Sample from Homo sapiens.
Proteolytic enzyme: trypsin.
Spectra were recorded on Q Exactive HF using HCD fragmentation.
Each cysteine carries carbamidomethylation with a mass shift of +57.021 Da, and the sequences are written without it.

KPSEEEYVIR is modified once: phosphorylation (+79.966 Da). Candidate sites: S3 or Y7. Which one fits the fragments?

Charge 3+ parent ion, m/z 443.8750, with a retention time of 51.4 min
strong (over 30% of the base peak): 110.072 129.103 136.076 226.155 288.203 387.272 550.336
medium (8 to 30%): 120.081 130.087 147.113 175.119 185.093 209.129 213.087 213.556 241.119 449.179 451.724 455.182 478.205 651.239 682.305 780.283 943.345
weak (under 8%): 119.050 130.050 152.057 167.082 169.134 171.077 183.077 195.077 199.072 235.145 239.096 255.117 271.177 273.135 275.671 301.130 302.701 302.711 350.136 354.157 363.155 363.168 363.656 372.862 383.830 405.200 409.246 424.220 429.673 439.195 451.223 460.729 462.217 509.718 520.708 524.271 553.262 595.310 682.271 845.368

The modified site is S3, giving KPS[Phospho]EEEYVIR. The evidence from y4+ at 550.336, b5+ at 651.239 and b6+ at 780.283 fits S3 and not Y7.

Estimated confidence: secure
Peak assignments:
mz,ion
136.076,immonium Y
387.272,y3+
226.155,b2+
288.203,y2+
550.336,y4+
175.119,y1+
651.239,b5+
780.283,b6+
682.305,b6-H3PO4+
943.345,b7+
209.129,b2-NH3+
553.262,b5-H3PO4+
424.220,b4-H3PO4+
845.368,b7-H3PO4+
271.177,y2-NH3+
275.671,y4++